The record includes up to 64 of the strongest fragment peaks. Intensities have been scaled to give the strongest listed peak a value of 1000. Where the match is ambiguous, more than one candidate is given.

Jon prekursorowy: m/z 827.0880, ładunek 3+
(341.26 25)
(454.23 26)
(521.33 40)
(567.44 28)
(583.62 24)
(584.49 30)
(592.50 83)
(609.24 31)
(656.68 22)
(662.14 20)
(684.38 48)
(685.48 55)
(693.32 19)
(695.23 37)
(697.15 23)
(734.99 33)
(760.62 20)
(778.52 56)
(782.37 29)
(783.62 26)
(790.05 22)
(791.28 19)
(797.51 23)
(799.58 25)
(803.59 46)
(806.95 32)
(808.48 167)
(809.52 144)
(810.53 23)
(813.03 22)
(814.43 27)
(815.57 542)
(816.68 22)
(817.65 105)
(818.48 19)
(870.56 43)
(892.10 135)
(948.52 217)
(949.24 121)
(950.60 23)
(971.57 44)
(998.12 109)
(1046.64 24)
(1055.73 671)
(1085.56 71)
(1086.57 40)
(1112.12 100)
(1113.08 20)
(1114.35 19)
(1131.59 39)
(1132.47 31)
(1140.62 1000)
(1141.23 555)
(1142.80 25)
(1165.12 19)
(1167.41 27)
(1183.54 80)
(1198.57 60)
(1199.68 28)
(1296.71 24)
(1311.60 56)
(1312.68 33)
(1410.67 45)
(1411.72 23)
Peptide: AQGIDVINLSVGEPDFNTPDHIK
Reliability: almost certain
Molecular formula: C109H171N29O37
Calculated monoisotopic mass: 2478.2391 Da
Matched intensity: 47%
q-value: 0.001
Peak identities: 592.50 = y10++, 609.24 = y5, 685.48 = y12++, 734.99 = y13++, 778.52 = y14++, 892.10 = y16++, 948.52 = y17++, 971.57 = y8, 998.12 = y18++, 1055.73 = y19++, 1112.12 = y20++, 1140.62 = y21++, 1183.54 = y10, 1296.71 = b13

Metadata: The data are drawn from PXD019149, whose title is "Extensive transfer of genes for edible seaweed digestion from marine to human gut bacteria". The sample originates from Bacteroides thetaiotaomicron. Peptides were produced with trypsin as the protease. Measurements were performed with LTQ Orbitrap Classic as the instrument. Fragment tolerance: 0.5 m/z.